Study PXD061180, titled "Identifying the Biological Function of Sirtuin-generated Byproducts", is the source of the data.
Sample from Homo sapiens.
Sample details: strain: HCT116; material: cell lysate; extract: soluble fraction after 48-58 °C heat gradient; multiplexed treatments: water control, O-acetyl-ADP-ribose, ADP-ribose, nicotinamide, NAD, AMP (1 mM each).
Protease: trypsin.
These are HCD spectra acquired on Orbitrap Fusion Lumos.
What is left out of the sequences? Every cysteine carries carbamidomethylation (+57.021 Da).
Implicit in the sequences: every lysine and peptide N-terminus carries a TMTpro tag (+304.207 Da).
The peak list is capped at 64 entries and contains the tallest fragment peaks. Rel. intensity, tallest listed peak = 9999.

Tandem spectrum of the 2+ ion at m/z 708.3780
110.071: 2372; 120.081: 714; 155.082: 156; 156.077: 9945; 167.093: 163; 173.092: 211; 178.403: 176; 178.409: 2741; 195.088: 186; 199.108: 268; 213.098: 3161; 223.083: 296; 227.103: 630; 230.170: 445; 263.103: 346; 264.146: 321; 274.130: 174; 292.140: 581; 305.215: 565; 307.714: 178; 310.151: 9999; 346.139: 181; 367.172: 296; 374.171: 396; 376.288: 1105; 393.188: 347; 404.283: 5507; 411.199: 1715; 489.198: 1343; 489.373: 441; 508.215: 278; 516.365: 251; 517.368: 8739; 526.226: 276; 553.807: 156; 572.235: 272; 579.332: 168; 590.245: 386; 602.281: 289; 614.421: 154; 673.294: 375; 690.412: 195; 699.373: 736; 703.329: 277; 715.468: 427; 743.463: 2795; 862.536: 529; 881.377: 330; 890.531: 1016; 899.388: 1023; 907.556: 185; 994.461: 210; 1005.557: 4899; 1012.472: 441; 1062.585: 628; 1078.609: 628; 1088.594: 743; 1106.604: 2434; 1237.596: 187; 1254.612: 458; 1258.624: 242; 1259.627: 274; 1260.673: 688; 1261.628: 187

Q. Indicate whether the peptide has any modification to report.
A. No modifications to list.

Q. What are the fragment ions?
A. {"y3": 310.151, "y1": 156.077, "b2": 517.368, "b1": 404.283, "b6": 1005.557, "y2": 213.098, "b4": 743.463, "b7": 1106.604, "imm(H)": 110.071, "y4": 411.199, "int. PEFD": 489.198, "a1": 376.288, "y8": 899.388, "b5": 890.531, "b7-H2O": 1088.594, "precursor-H2O++": 699.373, "imm(F)": 120.081, "b9": 1260.673, "int. PE": 227.103, "a7": 1078.609, "y3-H2O": 292.140, "tag ion": 305.215, "a5": 862.536, "a2": 489.373, "y9": 1012.472, "a4": 715.468, "int. PEF": 374.171, "int. PEFDT": 590.245, "y6": 673.294, "y4-H2O": 393.188, "int. FD": 263.103, "y8-H2O": 881.377, "y5-H2O": 508.215, "y5": 526.226, "int. TP": 199.108, "y9-H2O": 994.461, "y2-H2O": 195.088, "int. PG": 155.082, "b3": 614.421}

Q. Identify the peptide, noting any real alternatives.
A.
1) VLPEFDTPGH (0.99)

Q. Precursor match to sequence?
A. That is an error of -0.2 ppm, since the calculated m/z is 708.3781.

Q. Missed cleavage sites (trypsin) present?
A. There are none.

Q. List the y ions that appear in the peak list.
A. y1, y2, y3, y4, y5, y6, y8 and y9.